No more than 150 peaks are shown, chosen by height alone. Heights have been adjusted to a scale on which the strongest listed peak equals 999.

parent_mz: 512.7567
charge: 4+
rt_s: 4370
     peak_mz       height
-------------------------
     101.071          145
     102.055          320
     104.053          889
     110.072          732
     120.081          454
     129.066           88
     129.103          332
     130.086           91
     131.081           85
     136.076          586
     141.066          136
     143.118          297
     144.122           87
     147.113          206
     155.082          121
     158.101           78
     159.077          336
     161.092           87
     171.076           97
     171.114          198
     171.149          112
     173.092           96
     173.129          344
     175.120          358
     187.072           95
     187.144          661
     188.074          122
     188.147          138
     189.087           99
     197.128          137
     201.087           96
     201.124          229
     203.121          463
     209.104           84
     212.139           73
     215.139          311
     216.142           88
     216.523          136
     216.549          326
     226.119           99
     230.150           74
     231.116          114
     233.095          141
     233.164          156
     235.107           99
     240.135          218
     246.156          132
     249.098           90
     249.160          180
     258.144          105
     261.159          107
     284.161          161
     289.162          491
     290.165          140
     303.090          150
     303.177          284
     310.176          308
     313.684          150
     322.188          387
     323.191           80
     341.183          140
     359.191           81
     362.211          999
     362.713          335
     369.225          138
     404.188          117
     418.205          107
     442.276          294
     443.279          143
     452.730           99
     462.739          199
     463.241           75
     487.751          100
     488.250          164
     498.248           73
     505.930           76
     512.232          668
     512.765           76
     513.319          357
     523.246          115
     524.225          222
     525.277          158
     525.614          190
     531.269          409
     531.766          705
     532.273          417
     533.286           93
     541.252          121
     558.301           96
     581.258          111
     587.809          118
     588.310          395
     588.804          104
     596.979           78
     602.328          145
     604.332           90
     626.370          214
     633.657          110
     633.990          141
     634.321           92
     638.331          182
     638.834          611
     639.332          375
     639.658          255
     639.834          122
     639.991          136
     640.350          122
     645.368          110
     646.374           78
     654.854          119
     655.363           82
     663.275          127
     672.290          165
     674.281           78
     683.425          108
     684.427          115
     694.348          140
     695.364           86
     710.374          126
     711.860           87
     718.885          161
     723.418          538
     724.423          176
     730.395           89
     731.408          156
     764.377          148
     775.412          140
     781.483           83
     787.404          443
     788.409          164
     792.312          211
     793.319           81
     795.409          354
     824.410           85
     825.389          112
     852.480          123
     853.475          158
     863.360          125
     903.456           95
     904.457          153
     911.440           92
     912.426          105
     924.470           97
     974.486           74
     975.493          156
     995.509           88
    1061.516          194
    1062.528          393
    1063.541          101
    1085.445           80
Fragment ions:
101.071,Imm-Q
102.055,Imm-E
104.053,Imm-M
110.072,Imm-H
175.120,y1
233.095,a2
303.177,y3
418.205,y4
462.739,y9^2
463.241,y9^2 M+1
498.248,y10^2
525.277,y15^3
525.614,y15^3 M+1
558.301,y16^3
602.328,y6
604.332,y12^2
639.658,y18^3
639.991,y18^3 M+1
654.854,y13^2
710.374,y14-NH3^2
718.885,y14^2
730.395,y7
787.404,y8
788.409,y8 M+1
924.470,y9
995.509,y10
Peptide call: MEDVHQTLVAHGQALDAGR
Chance of being right: 0.99
PTMs: none
Calculated monoisotopic mass: 2046.9905 Da
Error: +3.5 ppm
Share of listed intensity explained: 19%
Backbone bonds with an ion: 14 of 18
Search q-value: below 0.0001
Species: Homo sapiens
Residues whose order the peaks leave open: E2-D3, L8-V9, A14-L15, A17-G18

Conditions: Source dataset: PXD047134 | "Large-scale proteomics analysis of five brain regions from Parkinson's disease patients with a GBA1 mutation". Sample organism: Homo sapiens. The sample: material: brain tissue; clinical group: idiopathic Parkinson's disease. The protein sample was treated with trypsin for digestion. Setup: Q Exactive HF, HCD.